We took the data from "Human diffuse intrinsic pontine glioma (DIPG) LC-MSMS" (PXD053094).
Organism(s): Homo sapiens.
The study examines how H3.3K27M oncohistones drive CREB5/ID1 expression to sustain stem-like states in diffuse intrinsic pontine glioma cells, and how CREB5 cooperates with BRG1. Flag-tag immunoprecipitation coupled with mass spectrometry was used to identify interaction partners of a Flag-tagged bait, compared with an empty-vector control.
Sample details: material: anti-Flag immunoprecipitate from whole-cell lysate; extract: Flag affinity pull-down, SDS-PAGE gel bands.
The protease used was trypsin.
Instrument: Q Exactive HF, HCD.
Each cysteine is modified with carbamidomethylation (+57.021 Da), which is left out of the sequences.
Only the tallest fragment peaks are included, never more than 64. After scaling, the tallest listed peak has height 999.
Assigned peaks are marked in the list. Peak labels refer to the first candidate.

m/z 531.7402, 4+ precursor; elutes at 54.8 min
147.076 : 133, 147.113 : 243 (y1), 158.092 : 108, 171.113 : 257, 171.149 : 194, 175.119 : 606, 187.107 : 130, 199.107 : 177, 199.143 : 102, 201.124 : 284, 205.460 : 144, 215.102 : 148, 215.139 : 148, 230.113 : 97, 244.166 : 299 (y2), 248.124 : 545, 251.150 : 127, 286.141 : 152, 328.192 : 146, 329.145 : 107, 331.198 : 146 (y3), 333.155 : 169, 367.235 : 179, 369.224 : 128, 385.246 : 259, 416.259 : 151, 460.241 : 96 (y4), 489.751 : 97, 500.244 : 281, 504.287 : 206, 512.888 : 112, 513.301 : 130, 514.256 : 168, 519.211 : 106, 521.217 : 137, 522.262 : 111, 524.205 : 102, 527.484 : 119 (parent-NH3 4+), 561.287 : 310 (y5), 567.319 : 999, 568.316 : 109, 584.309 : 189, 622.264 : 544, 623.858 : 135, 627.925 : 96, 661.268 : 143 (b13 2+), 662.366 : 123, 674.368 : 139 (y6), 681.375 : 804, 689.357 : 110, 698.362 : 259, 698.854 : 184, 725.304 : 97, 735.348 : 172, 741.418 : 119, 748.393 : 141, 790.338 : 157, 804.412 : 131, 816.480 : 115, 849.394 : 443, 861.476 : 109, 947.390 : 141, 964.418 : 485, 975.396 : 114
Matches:
1. GGSGSHNWGTVKDELTESPK with a calcium ion in place of two protons (+37.947 Da) (unlocalised), 40%
2. anything else, 60%
Measured neutral mass: 2122.932 Da